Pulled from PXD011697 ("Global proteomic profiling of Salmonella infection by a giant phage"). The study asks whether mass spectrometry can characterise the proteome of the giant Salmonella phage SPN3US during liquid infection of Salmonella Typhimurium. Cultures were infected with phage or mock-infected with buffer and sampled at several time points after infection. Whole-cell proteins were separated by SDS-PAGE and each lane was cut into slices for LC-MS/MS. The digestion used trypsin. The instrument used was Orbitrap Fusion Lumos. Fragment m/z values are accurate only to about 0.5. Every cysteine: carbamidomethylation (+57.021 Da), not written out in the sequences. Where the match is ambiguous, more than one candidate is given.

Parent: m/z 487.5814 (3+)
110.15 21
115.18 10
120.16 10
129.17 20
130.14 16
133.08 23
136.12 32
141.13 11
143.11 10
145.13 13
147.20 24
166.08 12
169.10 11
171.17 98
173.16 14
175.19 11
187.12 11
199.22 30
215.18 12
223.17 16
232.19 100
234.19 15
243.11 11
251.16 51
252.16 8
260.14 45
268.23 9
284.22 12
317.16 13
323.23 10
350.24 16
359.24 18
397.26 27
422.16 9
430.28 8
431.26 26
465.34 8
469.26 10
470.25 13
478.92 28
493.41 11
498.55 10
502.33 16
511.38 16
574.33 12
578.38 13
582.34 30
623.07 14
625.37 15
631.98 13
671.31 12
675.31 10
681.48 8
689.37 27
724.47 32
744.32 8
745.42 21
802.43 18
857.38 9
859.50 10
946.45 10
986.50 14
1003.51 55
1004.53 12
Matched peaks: 147.20 = y1 +K, 260.14 = y2 +I, 397.26 = y3 +H, 511.38 = y4 +N, 582.34 = y5 +A, 745.42 = y6 +Y, 859.50 = y7 +N, 946.45 = y8 +S, 1003.51 = y9 +G, 502.33 = y9^2+, 631.98 = y11^2+ +CV, 681.48 = y12^2+ +V, 199.22 = b2 +VV, 359.24 = b3 +C, 129.17 = y1-H2O, 171.17 = a2, 110.15 = H immonium, 136.12 = Y immonium, 1004.53 = y9 isotope
ID: VVCVGSNYANHIK [0.99]
Modified residues: only the fixed ones
Calculated mass: 1459.7242 Da
Backbone bonds with an ion: 12 of 12
Neutral mass: 1459.722 Da
Residues the ladder does not order: none